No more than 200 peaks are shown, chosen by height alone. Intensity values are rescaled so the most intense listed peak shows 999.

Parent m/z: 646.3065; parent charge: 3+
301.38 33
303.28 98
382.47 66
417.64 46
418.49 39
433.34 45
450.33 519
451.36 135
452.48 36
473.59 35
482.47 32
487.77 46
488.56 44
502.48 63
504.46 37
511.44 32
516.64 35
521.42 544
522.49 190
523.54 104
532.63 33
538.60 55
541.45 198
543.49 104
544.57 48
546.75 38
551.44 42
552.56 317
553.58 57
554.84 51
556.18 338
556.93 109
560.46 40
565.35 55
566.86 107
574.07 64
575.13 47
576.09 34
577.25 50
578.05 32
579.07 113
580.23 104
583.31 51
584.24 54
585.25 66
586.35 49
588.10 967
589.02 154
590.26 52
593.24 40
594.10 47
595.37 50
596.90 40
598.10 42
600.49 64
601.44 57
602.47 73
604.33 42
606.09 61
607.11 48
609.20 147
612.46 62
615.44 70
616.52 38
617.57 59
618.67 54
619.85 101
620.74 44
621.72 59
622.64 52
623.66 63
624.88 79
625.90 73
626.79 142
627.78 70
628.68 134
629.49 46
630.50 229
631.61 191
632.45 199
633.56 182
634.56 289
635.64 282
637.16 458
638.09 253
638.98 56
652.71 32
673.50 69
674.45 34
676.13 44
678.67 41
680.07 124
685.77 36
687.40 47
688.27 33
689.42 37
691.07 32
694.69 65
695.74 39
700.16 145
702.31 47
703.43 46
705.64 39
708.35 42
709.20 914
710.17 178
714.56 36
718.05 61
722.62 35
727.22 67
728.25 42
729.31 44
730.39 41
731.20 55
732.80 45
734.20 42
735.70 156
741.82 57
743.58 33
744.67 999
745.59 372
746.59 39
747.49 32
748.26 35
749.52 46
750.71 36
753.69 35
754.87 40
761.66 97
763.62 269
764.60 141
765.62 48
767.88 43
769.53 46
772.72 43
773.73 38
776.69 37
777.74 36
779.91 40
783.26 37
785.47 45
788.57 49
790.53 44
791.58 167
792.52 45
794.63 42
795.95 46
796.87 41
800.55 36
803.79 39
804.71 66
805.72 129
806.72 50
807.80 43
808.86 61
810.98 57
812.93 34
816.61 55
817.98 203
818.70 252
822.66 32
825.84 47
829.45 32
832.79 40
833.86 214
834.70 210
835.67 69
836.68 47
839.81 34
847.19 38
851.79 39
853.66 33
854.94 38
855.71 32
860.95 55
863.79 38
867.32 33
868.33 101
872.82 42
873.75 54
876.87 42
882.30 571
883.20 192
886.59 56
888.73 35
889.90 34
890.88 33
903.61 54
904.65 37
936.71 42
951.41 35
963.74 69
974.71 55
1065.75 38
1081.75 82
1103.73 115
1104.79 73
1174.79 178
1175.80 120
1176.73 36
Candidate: AEYHSVTDAEALEAFQR
Estimated probability: 99%
Modified residues: none
Chemical formula: C84H125N23O30
Theoretical neutral mass: 1935.8963 Da
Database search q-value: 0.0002
Peak assignments: b14²⁺ = 744.67; b11²⁺ = 588.10; b13²⁺ = 709.20; b16²⁺ = 882.30; y4 = 521.42; y3 = 450.33; b10²⁺ = 552.56; y6 = 763.62; b15²⁺ = 817.98; y5-H2O = 632.45; y4 iso1 = 522.49; b11 = 1174.79; b13-H2O²⁺ = 700.16; y6 iso1 = 764.60; y3 iso1 = 451.36; b11 iso1 = 1175.80; b10 = 1103.73; b11-H2O²⁺ = 579.07; b10-H2O²⁺ = 543.49; y2 = 303.28; b10 iso1 = 1104.79; b7 = 788.57; b6 = 687.40

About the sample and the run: The origin of the sample is Selaginella moellendorffii. Sample details: run type: fraction series; material: green tissue; extract: native protein extract, size exclusion chromatography; fraction: SEC fraction 23. Proteins were cut into peptides with trypsin. The mass spectrometer used for acquisition was Orbitrap Fusion Lumos. Low-resolution MS/MS; allow 0.5 m/z on fragment masses.